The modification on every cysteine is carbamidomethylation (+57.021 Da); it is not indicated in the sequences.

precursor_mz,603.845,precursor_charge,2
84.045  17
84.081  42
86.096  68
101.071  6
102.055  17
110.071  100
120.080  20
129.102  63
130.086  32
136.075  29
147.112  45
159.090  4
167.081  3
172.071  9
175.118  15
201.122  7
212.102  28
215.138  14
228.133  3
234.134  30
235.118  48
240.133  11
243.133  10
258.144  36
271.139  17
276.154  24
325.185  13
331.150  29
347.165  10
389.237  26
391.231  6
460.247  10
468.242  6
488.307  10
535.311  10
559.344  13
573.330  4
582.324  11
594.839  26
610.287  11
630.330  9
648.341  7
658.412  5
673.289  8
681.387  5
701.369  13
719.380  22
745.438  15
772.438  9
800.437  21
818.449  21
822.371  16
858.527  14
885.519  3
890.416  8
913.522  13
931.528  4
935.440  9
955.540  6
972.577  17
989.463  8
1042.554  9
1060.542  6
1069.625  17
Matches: {"QYVRTAVLEK": 0.98}
Modified residues: none | Monoisotopic mass: 1205.6768 Da | Matched intensity: 50% | Cleavages seen: 5 of 9 | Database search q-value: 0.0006 | Protein: SGNH hydrolase-type esterase domain-containing protein (MEDL_58487, A0A8S3UJF8) | Location: 302-311 | Observed mass: 1205.675 Da | Order not fixed by the main ion series: Q1-T5
Interpreted peaks:
84.045  17 (immonium E-H2O)
84.081  42 (immonium K-NH3)
86.096  68 (immonium L/I)
101.071  6 (a1)
102.055  17 (immonium E)
110.071  100 (n/a)
120.080  20 (n/a)
129.102  63 (y1-H2O)
130.086  32 (y1-NH3)
136.075  29 (immonium Y)
147.112  45 (y1)
159.090  4 (n/a)
167.081  3 (n/a)
172.071  9 (n/a)
175.118  15 (n/a)
201.122  7 (n/a)
212.102  28 (n/a)
215.138  14 (n/a)
228.133  3 (n/a)
234.134  30 (n/a)
235.118  48 (n/a)
240.133  11 (n/a)
243.133  10 (n/a)
258.144  36 (y2-H2O)
271.139  17 (n/a)
276.154  24 (y2)
325.185  13 (n/a)
331.150  29 (n/a)
347.165  10 (n/a)
389.237  26 (y3)
391.231  6 (n/a)
460.247  10 (n/a)
468.242  6 (n/a)
488.307  10 (y4)
535.311  10 (n/a)
559.344  13 (y5)
573.330  4 (n/a)
582.324  11 (n/a)
594.839  26 (parent-H2O^2+)
610.287  11 (n/a)
630.330  9 (b5-H2O)
648.341  7 (b5)
658.412  5 (n/a)
673.289  8 (n/a)
681.387  5 (n/a)
701.369  13 (b6-H2O)
719.380  22 (b6)
745.438  15 (n/a)
772.438  9 (n/a)
800.437  21 (b7-H2O)
818.449  21 (b7)
822.371  16 (n/a)
858.527  14 (n/a)
885.519  3 (n/a)
890.416  8 (n/a)
913.522  13 (b8-H2O)
931.528  4 (b8)
935.440  9 (n/a)
955.540  6 (n/a)
972.577  17 (n/a)
989.463  8 (n/a)
1042.554  9 (b9-H2O)
1060.542  6 (n/a)
1069.625  17 (n/a)

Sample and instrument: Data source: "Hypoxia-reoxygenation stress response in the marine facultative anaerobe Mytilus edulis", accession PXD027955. Sample: Mytilus edulis. Recorded for this sample: material: digestive gland mitochondria; extract: phosphoprotein enrichment; treatment: hypoxia-reoxygenation (10 min anoxia, 15 min reoxygenation). Protein digestion was performed with trypsin. Run on Q Exactive.